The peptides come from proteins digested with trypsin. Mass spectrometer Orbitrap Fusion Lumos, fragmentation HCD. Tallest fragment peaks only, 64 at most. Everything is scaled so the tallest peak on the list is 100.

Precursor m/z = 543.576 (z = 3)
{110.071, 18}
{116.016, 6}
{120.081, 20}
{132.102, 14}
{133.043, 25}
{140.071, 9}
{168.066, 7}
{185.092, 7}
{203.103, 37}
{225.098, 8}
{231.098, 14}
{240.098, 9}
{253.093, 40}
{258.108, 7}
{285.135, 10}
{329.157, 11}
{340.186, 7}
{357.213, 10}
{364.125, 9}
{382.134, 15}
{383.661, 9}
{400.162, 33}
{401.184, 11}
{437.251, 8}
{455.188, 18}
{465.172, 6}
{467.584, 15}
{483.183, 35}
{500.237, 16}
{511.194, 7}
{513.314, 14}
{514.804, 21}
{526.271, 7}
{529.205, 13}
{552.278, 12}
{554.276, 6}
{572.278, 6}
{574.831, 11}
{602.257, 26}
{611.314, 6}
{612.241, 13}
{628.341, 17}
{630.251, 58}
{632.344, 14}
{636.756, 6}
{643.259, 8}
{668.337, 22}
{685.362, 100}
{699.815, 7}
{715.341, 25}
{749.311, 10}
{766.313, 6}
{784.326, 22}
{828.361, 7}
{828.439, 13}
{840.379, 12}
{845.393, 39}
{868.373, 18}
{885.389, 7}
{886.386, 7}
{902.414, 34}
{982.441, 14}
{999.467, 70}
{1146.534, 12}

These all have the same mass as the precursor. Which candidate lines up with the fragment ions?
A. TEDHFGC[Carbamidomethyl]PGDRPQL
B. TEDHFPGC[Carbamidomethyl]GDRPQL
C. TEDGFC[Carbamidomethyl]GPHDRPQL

The answer is B. Tally of matched b and y ions: 14 for A, 17 for B and 8 for C.

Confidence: very high
Fragment annotation: {"y(6)": 685.362, "y(9)": 999.467, "b(5)": 630.251, "internal DH": 253.093, "y(7)": 845.393, "a(2)": 203.103, "b(4)": 483.183, "y(8)": 902.414, "internal DHF": 400.162, "a(5)": 602.257, "immonium C(cam)": 133.043, "b(7)": 784.326, "y(6)-NH3": 668.337, "immonium F": 120.081, "a(4)": 455.188, "immonium H": 110.071, "y(5)": 628.341, "y(9)++": 500.237, "internal EDH": 382.134, "y(9)-NH3": 982.441, "y(4)": 513.314, "y(1)": 132.102, "b(2)": 231.098, "internal EDHF": 529.205, "b(5)-H2O": 612.241, "y(10)": 1146.534, "internal GDR": 329.157, "b(13)++": 749.311, "y(3)": 357.213, "internal HF": 285.135, "internal EDH-H2O": 364.125, "b(7)-H2O++": 383.661, "internal PGC[Carbamidomethyl]GDR": 643.259, "internal DH-CO": 225.098, "y(7)-NH3": 828.361, "y(12)++": 699.815, "y(3)-NH3": 340.186, "y(8)-NH3 13C": 886.386, "y(8)-NH3": 885.389, "b(11)++": 636.756, "b(7)-H2O": 766.313, "b(4)-H2O": 465.172, "y(5)-NH3": 611.314}